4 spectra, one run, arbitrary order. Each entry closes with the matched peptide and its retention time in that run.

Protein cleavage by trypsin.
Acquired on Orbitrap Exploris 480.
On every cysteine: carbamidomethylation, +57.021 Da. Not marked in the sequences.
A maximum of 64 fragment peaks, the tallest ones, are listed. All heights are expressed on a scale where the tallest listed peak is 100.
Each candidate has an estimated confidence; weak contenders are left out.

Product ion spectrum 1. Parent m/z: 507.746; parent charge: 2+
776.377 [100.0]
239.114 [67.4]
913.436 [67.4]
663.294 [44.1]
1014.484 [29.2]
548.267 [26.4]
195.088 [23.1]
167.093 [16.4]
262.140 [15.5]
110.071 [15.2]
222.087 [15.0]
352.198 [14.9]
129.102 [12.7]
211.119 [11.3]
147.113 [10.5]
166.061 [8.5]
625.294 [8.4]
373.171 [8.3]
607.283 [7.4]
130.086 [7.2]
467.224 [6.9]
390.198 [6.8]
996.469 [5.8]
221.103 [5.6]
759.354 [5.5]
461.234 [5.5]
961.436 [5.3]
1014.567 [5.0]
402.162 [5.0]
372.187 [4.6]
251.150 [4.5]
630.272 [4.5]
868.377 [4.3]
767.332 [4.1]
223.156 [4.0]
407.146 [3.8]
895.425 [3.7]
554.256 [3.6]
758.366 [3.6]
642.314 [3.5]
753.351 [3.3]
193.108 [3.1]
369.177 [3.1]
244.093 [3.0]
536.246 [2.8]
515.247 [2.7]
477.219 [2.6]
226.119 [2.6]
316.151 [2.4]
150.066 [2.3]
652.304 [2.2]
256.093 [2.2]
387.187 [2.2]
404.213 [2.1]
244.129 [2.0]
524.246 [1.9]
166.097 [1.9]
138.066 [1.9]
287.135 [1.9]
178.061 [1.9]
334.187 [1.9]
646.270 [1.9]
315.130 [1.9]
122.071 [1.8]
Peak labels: 147.113 = y1 +K | 262.140 = y2 +D | 390.198 = y3 +Q | 461.234 = y4 +A | 548.267 = y5 +S | 663.294 = y6 +D | 776.377 = y7 +L | 913.436 = y8 +H | 239.114 = b2 +TH | 352.198 = b3 +L | 467.224 = b4 +D | 554.256 = b5 +S | 625.294 = b6 +A | 753.351 = b7 +Q | 868.377 = b8 +D | 129.102 = y1-H2O | 130.086 = y1-NH3 | 244.129 = y2-H2O | 372.187 = y3-H2O | 373.171 = y3-NH3 | 646.270 = y6-NH3 | 758.366 = y7-H2O | 759.354 = y7-NH3 | 895.425 = y8-H2O | 221.103 = b2-H2O | 334.187 = b3-H2O | 536.246 = b5-H2O | 607.283 = b6-H2O | 211.119 = a2 | 1014.484 = p | 223.156 = internal-HL-CO | 244.093 = internal-QD | 251.150 = internal-HL | 287.135 = internal-SAQ | 315.130 = internal-AQD | 316.151 = internal-LDS | 387.187 = internal-LDSA | 402.162 = internal-DSAQ | 110.071 = imm H
Sequence: THLDSAQDK (prob. 99%)
Recorded at 27.0 min

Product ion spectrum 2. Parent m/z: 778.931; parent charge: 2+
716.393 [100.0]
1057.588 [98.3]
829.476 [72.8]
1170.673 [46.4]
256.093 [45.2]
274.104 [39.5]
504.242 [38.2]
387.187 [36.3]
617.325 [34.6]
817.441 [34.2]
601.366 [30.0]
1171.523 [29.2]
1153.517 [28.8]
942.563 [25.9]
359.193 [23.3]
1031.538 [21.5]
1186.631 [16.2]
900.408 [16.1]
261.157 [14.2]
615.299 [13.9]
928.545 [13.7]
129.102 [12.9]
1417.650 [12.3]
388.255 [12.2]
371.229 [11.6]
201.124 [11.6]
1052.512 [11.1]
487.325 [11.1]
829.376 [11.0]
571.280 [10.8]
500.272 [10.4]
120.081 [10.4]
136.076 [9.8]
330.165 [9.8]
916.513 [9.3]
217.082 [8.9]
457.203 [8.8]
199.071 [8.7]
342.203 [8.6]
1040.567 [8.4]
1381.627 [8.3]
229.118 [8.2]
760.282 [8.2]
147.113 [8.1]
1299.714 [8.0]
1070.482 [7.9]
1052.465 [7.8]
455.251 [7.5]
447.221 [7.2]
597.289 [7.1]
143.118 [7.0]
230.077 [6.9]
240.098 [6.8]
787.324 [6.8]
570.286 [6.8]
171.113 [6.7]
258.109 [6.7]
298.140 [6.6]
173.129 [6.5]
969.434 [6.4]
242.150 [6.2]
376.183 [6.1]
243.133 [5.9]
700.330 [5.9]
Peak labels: 147.113 = y1 +K | 388.255 = y3 +QL | 487.325 = y4 +V | 601.366 = y5 +N | 716.393 = y6 +N(+0.98) | 829.476 = y7 +I | 942.563 = y8 +L | 1057.588 = y9 +D | 1170.673 = y10 +I | 217.082 = b2 +DT | 274.104 = b3 +G | 387.187 = b4 +L | 500.272 = b5 +I | 615.299 = b6 +D | 129.102 = y1-H2O | 371.229 = y3-NH3 | 1040.567 = y9-NH3 | 199.071 = b2-H2O | 256.093 = b3-H2O | 597.289 = b6-H2O | 359.193 = a4 | 143.118 = internal-GL-CO | 171.113 = internal-GL | 201.124 = internal-ID-CO | 229.118 = internal-ID | 230.077 = internal-N(+0.98)N | 242.150 = internal-QL | 342.203 = internal-LID | 457.203 = internal-N(+0.98)NVQ
Sequence: DTGLIDLIN(+0.98)NVQLK (prob. 95%)
Recorded at 71.6 min

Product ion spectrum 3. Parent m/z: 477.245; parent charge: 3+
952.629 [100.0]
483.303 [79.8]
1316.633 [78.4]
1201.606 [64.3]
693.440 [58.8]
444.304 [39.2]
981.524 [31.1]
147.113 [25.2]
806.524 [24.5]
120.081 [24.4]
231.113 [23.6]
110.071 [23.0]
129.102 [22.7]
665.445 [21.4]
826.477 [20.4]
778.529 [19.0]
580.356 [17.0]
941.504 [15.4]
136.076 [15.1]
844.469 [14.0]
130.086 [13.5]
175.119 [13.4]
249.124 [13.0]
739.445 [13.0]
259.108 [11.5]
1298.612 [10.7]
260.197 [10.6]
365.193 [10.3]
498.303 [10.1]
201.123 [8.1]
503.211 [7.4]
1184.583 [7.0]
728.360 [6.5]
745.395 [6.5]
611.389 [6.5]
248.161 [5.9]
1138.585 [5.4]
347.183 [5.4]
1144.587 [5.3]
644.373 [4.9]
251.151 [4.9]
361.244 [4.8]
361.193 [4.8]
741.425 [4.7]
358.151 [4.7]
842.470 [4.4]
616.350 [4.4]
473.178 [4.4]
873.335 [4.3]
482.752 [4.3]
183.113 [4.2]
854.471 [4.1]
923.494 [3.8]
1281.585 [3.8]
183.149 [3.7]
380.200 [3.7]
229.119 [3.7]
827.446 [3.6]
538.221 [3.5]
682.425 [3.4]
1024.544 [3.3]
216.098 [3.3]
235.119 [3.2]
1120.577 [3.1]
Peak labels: 175.119 = y1 +R | 444.304 = y3 +LR | 616.350 = y5 +GD | 745.395 = y6 +E | 844.469 = y7 +V | 981.524 = y8 +H | 1144.587 = y9 +Y | 1201.606 = y10 +G | 1316.633 = y11 +D | 229.119 = b2 +ID | 482.752 = y8-NH3^2+ | 1184.583 = y10-NH3 | 1298.612 = y11-H2O | 201.123 = a2 | 358.151 = internal-GYH | 473.178 = internal-DGYH | 110.071 = imm H | 136.076 = imm Y
Sequence: IDGYHVEGDLRR (prob. 99%)
Recorded at 49.7 min

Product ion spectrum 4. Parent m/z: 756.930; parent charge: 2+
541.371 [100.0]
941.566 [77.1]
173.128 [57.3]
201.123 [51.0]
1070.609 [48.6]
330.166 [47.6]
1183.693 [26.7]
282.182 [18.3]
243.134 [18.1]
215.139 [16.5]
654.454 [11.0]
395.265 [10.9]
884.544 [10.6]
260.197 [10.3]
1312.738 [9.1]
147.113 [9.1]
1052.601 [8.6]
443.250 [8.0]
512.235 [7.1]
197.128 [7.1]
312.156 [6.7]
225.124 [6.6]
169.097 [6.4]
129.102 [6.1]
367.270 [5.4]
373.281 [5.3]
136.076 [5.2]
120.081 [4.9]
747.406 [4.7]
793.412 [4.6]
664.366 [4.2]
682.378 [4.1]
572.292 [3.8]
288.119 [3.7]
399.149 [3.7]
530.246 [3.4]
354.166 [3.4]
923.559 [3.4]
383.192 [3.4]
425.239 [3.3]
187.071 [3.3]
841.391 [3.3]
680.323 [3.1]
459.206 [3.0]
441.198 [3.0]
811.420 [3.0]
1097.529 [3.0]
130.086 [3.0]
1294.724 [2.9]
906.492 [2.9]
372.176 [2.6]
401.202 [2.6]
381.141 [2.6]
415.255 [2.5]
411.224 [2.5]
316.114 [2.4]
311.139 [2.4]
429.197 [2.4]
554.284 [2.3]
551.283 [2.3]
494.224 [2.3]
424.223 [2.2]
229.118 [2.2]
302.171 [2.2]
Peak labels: 147.113 = y1 +K | 260.197 = y2 +I | 373.281 = y3 +I | 541.371 = y5 +PA | 654.454 = y6 +I | 884.544 = y8 +ET | 941.566 = y9 +G | 1070.609 = y10 +E | 1183.693 = y11 +L | 1312.738 = y12 +E | 201.123 = b2 +SL | 330.166 = b3 +E | 443.250 = b4 +L | 572.292 = b5 +E | 129.102 = y1-H2O | 130.086 = y1-NH3 | 923.559 = y9-H2O | 1052.601 = y10-H2O | 1294.724 = y12-H2O | 312.156 = b3-H2O | 425.239 = b4-H2O | 554.284 = b5-H2O | 841.391 = b8-H2O | 173.128 = a2 | 302.171 = a3 | 415.255 = a4 | 169.097 = internal-PA | 187.071 = internal-EG | 197.128 = internal-TI-H2O | 215.139 = internal-TI | 225.124 = internal-LE-H2O | 243.134 = internal-LE | 282.182 = internal-IPA | 288.119 = internal-GET | 316.114 = internal-EGE | 354.166 = internal-ELE-H2O | 372.176 = internal-ELE | 395.265 = internal-IPAI | 401.202 = internal-GETI | 429.197 = internal-ELEG
Sequence: SLELEGETIPAIIK (prob. 99%)
Recorded at 67.5 min